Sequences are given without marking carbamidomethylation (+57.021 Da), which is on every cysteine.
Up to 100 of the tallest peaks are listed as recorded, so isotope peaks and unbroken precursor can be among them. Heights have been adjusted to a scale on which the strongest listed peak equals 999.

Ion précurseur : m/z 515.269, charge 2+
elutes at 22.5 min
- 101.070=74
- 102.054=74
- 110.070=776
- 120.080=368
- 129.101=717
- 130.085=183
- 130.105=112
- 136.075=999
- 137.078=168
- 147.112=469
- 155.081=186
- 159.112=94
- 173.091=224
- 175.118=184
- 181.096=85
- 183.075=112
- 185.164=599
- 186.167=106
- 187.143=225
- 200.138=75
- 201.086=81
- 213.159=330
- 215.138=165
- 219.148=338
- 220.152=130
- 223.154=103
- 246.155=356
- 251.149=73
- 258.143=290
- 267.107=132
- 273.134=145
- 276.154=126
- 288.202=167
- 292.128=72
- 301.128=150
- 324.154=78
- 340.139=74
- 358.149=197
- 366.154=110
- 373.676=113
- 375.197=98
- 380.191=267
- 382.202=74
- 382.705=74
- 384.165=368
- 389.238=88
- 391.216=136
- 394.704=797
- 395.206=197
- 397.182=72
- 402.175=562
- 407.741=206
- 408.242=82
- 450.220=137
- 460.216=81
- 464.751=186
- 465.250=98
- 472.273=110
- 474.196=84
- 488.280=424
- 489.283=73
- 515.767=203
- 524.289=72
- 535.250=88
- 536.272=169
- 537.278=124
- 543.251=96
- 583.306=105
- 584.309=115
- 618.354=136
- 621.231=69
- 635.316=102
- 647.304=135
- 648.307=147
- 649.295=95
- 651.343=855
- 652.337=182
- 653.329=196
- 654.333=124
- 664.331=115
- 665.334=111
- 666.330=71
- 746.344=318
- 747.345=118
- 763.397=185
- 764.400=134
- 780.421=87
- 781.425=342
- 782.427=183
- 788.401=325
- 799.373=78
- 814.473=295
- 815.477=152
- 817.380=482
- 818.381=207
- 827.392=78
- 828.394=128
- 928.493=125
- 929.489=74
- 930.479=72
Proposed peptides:
#1 VIAPNGW(ox)EK (75%)
Neutral mass: 1028.523 Da
What each peak is:
| m/z | ion |
|---|---|
| 129.10 | y1-H2O |
| 185.16 | a2 |
| 817.38 | y7 |
| 147.11 | y1 |
| 213.16 | b2 |
| 746.34 | y6 |
| 258.14 | y2-H2O |
| 818.38 | y7 M+1 |
| 130.09 | y1-NH3 |
| 276.15 | y2 |
| 747.35 | y6 M+1 |
| 373.68 | y6²⁺ |
| 130.11 | y1-H2O M+1 |
| 186.17 | a2 M+1 |
| 649.30 | y5 |
| 535.25 | y4 |
| 460.22 | y3-H2O |
| 799.37 | y7-H2O |
| 102.05 | imm(E) |

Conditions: The analysed material came from Flavobacterium johnsoniae UW101. Protease for the digest: trypsin. The data come from Orbitrap Fusion Lumos.